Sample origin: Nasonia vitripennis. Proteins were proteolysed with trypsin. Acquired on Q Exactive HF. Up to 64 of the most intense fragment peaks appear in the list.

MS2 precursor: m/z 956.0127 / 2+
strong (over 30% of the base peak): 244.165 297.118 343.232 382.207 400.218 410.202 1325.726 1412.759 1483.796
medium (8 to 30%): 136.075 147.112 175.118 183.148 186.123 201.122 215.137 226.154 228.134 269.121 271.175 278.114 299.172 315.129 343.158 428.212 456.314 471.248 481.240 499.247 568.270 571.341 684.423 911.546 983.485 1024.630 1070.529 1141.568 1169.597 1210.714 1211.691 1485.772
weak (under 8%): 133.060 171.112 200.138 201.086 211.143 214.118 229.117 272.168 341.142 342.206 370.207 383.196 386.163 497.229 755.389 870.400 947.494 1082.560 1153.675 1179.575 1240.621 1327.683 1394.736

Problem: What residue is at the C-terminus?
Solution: The residue is lysine (K).

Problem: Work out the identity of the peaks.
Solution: 147.11 y1 | 244.17 y2 | 343.23 y3 | 456.31 y4 | 571.34 y5 | 684.42 y6 | 911.55 y8 | 1024.63 y9 | 1153.68 y10 | 1325.73 y12 | 1412.76 y13 | 1483.80 y14 | 201.09 b2 | 315.13 b4 | 428.21 b5 | 499.25 b6 | 226.15 y2-H2O | 1394.74 y13-H2O | 297.12 b4-H2O | 410.20 b5-H2O | 481.24 b6-H2O | 568.27 b7-H2O | 400.22 a5 | 947.49 prec-NH3^2 | 171.11 GL internal | 200.14 IN-CO internal | 201.12 LD-CO internal | 228.13 IN internal | 229.12 LD internal | 299.17 AGGL internal

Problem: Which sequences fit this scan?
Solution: EAGGLASN(+0.98)GEINILDIVPK, 95%